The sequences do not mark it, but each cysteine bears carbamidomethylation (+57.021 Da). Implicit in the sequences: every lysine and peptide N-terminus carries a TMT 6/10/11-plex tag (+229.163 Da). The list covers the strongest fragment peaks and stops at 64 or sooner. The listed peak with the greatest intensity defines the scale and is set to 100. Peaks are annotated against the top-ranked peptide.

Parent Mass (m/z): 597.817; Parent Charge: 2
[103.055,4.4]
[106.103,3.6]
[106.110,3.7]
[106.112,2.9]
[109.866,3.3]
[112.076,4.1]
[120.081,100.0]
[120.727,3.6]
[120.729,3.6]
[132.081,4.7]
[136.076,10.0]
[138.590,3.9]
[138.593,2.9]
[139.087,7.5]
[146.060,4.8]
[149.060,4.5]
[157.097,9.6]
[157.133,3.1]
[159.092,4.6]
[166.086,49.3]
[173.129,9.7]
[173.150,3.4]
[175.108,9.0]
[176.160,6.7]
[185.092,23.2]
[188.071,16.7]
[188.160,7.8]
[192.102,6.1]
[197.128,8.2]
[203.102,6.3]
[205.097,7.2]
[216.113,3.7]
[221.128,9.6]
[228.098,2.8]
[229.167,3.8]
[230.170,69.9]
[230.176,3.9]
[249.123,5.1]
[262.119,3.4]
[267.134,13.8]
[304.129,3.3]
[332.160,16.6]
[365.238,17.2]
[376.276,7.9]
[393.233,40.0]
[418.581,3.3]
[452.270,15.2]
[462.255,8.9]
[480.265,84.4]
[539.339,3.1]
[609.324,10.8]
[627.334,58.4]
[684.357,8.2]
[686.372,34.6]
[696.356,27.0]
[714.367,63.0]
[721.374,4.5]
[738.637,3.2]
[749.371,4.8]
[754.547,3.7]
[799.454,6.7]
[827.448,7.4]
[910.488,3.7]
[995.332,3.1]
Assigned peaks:
ion	m/z
Imm-F	120.081
Imm-Y	136.076
y(1)	166.086
TT-CO internal	175.108
TT-H2O internal	185.092
TT internal	203.102
intact tag	230.170
y(2)-H2O	249.123
y(2)	267.134
a(1)	365.238
b(1)	393.233
a(2)	452.270
b(2)-H2O	462.255
b(2)	480.265
b(3)-H2O	609.324
b(3)	627.334
a(4)	686.372
b(4)-H2O	696.356
b(4)	714.367
a(5)	799.454
b(5)	827.448
b(6)-H2O	910.488
Putative peptide: YSFSLTTF
Posterior probability: 99%
Alternative assignments: none in contention
Matched intensity: 74%; From protein: Proteasome subunit alpha type-2 (Prosalpha2, P40301); Organism: Drosophila melanogaster; Observed mass: 1193.619 Da; Termini: one end was not made by the enzyme; Residues whose order the peaks leave open: none

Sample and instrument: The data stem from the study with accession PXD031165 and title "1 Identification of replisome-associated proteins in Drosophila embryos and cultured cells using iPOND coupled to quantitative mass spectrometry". The sample originates from Drosophila melanogaster. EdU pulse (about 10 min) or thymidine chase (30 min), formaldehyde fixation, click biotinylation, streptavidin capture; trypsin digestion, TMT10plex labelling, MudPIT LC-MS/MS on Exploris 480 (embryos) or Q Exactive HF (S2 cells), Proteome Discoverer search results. Experimental condition: material: whole embryos; time: 3-5 h after egg laying (post-MZT); extract: iPOND streptavidin pull-down of EdU-labelled nascent chromatin; multiplexed conditions: EdU pulse and thymidine chase replicates. Protein digestion was performed with trypsin. Fragmentation | HCD.